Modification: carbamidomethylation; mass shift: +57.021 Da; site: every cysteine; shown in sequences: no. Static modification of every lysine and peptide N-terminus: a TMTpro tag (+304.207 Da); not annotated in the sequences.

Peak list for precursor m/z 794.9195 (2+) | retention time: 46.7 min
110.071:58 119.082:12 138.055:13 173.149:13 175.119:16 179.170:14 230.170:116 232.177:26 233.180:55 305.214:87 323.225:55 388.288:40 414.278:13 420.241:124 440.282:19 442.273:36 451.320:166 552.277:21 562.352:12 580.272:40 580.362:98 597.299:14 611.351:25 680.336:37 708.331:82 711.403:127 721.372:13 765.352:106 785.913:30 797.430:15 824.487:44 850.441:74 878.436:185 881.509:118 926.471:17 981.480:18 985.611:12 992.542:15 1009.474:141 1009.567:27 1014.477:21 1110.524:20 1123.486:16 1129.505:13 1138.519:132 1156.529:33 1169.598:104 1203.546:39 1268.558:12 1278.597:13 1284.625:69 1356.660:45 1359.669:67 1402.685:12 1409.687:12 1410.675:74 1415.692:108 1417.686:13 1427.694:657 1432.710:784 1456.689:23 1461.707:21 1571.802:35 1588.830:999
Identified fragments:
cleaved tag: 305.21
b1: 420.24
y1: 451.32
a2: 552.28
y2-18: 562.35
b2: 580.27
y2: 580.36
a3: 680.34
b3: 708.33
y3: 711.40
b4: 765.35
p-18^2: 785.91
y4: 824.49
a5: 850.44
b5: 878.44
y5: 881.51
a6: 981.48
y6-17: 992.54
b6: 1009.47
y6: 1009.57
a7: 1110.52
b7: 1138.52
y7: 1169.60
p: 1588.83
Sequence: DCQGLMEK
Confidence in the match: 99%
Mods: only the fixed ones; Chemical formula: C54[13C]14H115N13[15N]4O21S2; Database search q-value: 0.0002; Order not shown by the fragments: none

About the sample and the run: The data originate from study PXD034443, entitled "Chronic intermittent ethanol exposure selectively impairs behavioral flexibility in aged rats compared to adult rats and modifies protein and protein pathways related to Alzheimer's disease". Derived from Rattus norvegicus. Sample conditions: material: hippocampus; time: young adult (8 weeks old at start); tmt mix: ethanol gavage and water gavage rats; fraction: 21. The protease used was trypsin. Data were collected on Q Exactive HF.